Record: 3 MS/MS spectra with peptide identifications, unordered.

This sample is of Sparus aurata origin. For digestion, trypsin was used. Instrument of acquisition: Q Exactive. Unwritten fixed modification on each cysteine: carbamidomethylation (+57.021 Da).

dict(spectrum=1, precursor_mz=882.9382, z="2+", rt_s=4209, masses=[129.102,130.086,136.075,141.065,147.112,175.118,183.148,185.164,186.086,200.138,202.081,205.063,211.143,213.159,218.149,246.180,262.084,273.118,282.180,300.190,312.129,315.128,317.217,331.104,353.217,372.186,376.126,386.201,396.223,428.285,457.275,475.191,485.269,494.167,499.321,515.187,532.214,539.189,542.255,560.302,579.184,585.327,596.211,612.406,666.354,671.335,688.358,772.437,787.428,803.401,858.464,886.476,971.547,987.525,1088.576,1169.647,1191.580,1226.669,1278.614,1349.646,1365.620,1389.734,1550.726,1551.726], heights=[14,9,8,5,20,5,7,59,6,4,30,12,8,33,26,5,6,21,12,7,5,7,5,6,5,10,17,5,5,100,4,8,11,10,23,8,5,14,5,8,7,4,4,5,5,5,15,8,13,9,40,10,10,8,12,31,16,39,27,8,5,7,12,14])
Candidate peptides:
- M(ox)GGNYGPTIAVQNEAVK, 0.90
PTMs: oxidation on M1; Intensity explained: 38%; Cleavages seen: 13 of 16; From protein: Branched-chain-amino-acid aminotransferase (BCAT2, A0A671XD21); Order not shown by the fragments: M1-G2, P7-T8, N13-E14
Interpreted peaks: y8 (858.46), y12 (1226.67), y11 (1169.65), y1 (147.11), b4 (376.13), y6 (688.36), y1-H2O (129.10), b5 (539.19), y7 (787.43), b2 (205.06), y9 (971.55), y1-NH3 (130.09), y5 (560.30), Y immonium (136.08), b5-CH4SO (475.19), y13 (1389.73), int(NEA) (315.13), b6-NH3 (579.18), y3-NH3 (300.19), b3 (262.08), y2 (246.18), y6-NH3 (671.34), y3 (317.22), b2-CH4SO (141.07), b4-CH4SO (312.13), b6-CH4SO (532.21), y11 2+ (585.33), b6 (596.21)

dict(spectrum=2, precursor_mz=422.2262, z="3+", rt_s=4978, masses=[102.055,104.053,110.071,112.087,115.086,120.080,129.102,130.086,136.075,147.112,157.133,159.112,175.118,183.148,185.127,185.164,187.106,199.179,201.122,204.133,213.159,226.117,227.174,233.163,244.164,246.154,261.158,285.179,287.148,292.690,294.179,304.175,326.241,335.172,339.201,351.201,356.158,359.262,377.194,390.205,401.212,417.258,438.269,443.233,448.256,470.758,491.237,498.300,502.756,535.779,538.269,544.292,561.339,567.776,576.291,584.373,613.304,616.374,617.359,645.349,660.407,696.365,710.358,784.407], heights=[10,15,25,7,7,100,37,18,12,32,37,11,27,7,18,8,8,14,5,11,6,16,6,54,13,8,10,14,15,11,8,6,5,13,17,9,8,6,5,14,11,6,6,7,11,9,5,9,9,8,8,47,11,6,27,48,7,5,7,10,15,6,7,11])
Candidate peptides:
- LFRPM(ox)LNMAR, 0.90
- LFRPMLNM(ox)AR, 0.05
Too few site-determining ions to place the modification firmly.
PTMs: oxidation on M5; Intensity explained: 37%; Cleavages seen: 7 of 9; From protein: Branched-chain-amino-acid aminotransferase (BCAT2, A0A671XD21); Order not shown by the fragments: P4-L6
Interpreted peaks (best match): F immonium (120.08), a2 (233.16), y9-CH4SO 2+ (544.29), y1 (175.12), y9 2+ (576.29), M immonium (104.05), y7-CH4SO (784.41), b2 (261.16), y8-CH4SO 2+ (470.76), y8 2+ (502.76), y2 (246.15), R-NH3 immonium (112.09), y9-NH3 2+ (567.78), b3 (417.26), y3 (377.19), y4 (491.24)
Probably co-isolated: ALVLIMGK (2+, m/z 422.77): y1 (147.11), b2 (185.13), y2 (204.13), y3 (335.17), y4 (448.26), y5 (561.34), y6 (660.41)

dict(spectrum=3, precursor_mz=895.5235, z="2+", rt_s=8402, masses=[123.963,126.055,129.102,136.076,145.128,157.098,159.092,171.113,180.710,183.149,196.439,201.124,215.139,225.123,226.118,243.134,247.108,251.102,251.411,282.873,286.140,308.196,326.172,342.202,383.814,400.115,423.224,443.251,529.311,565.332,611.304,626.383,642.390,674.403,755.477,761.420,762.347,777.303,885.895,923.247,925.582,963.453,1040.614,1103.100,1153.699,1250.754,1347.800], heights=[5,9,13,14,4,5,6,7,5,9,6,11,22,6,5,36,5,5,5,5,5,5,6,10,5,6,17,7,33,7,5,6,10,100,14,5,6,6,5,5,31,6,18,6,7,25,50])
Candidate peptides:
- ELVTPPLDGIILPGVTR, 0.99
PTMs: none; Intensity explained: 74%; Cleavages seen: 10 of 16; From protein: Branched-chain-amino-acid aminotransferase (BCAT2, A0A671XD21); Order not shown by the fragments: E1-L2, G9-I10, P13-R17
Interpreted peaks: y13 2+ (674.40), y13 (1347.80), b2 (243.13), y5 (529.31), y9 (925.58), y12 (1250.75), a2 (215.14), y10 (1040.61), int(PPLD) (423.22), y7 (755.48), int(GV-CO) (129.10), int(VT) (201.12), y6 (642.39), b3 (342.20), int(GI) (171.11), y11 (1153.70), b4 (443.25), int(PLD) (326.17), b2-H2O (225.12), int(PPL) (308.20), int(LDG) (286.14), int(GV) (157.10)